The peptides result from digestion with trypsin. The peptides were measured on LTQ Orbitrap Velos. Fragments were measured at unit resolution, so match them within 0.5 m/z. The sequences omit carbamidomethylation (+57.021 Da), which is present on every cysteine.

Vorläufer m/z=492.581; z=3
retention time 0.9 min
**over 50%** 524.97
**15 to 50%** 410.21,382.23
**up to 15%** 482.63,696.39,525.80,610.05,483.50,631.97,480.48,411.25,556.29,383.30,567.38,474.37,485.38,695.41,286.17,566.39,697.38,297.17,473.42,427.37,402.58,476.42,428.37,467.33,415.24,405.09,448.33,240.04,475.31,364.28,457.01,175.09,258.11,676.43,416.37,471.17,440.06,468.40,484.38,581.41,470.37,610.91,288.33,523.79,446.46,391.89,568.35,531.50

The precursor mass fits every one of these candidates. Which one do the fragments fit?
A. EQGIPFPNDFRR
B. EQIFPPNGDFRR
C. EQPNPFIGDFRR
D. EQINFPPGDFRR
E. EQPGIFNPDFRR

The answer is A.

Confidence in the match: high
Interpreted peaks:
* 382.23 = y9-H2O+++ or y9-NH3+++
* 410.21 = b4-H2O
* 524.97 = y8++
* 610.05 = y10++